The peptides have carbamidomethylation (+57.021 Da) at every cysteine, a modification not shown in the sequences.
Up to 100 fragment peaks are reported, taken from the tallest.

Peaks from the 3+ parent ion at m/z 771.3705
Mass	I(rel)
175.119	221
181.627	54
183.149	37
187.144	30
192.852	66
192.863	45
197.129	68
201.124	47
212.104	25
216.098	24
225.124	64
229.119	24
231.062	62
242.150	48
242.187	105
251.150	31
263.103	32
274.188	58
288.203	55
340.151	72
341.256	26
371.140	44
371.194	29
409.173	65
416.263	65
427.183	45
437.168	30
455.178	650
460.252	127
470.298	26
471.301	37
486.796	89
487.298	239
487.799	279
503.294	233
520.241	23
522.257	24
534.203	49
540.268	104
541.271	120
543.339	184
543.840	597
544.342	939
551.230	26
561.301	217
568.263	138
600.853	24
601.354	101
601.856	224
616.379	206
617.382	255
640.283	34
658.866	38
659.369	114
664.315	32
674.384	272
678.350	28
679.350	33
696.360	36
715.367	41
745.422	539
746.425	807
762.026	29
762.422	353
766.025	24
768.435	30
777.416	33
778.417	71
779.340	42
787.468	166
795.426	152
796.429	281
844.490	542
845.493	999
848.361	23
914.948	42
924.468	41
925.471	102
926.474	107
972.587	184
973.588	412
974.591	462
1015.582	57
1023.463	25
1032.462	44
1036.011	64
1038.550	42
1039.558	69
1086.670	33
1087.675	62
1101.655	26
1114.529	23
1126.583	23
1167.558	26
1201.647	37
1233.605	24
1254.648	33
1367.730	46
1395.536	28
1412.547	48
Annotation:
mz,ion
175.119,y1 +R
274.188,y2 +V
460.252,y4 +GE
561.301,y5 +T
674.384,y6 +L
787.468,y7 +L
1015.582,y9 +DL
1201.647,y11 +GE
551.230,b4
664.315,b5 +L
779.340,b6 +D
1412.547,b12
371.140,b3-NH3
534.203,b4-NH3
848.361,b7-H2O
Possible sequences:
- QMQYLDSMNGEDLLLTGEVR (fairly confident, 90%)
Calculated mass: 2311.0824 Da | Error: +3.1 ppm | Share of listed intensity explained: 11% | Bonds covered: 12 of 19 | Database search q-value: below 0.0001 | Measured neutral mass: 2311.090 Da | Stretches of unproven order: Q1-Y4, S7-N9, G10-E11, G17-E18

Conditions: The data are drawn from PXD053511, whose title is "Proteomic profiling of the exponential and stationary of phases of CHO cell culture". The sample comes from Cricetulus griseus. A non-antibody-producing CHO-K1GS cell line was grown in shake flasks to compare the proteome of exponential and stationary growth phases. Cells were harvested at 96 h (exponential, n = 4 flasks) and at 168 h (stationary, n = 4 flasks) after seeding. The digesting enzyme was trypsin. The peptide ions were fragmented by HCD; the mass spectrometer was Orbitrap Eclipse.